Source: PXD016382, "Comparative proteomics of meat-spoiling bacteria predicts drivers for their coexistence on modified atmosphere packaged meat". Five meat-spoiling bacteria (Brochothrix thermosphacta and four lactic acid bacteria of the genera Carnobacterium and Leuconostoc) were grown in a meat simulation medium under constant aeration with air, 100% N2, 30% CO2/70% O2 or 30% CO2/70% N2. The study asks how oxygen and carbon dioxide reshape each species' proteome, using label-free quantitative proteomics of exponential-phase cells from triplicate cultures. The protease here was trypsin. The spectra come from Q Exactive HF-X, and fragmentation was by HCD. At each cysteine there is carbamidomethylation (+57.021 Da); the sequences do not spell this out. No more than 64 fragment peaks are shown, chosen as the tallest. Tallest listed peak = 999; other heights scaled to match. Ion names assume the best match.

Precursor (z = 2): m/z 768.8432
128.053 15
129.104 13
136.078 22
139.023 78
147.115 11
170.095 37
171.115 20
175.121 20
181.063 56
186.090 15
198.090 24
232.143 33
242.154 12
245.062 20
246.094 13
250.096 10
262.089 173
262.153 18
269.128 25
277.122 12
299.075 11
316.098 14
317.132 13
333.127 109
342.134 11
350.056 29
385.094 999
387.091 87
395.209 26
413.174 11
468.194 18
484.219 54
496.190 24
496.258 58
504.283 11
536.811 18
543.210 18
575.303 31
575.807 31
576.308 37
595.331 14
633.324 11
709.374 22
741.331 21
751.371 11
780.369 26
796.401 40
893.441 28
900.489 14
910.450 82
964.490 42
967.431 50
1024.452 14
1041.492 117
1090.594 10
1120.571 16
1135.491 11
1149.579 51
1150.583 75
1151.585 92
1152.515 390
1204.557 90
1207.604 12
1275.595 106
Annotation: y1 +R (175.12); y2 +G (232.14); y3 +Y (395.21); y4 +T (496.26); y5 +V (595.33); y6 +N (709.37); y7 +S (796.40); y8 +N (910.45); y9 +M (1041.49); y10 +Y (1204.56); y11 +A (1275.60); b2 +NM[+15.9949] (262.09); b3 +A (333.13); b4 +Y (496.19); b2-CH4SO (198.09); b2-NH3 (245.06); b3-CH4SO (269.13); b3-NH3 (316.10); a4 (468.19); imm Y (136.08)
Interpretation: NM[+15.9949]AYMNSNVTYGR
Conf.: 0.99
Could also be: none in contention
Calculated mass: 1535.6497 Da
Backbone bonds with an ion: 11 of 12
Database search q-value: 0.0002
Neutral mass: 1535.672 Da
Looks chimeric with: LGASSGVAIM[+15.9949]EGQTAK, charge 2, m/z 768.40; its peaks: y1 (147.12); b2 (171.12); b3 (242.15); y5 (504.28); y6 (633.32); y7 (780.37); y9 (964.49)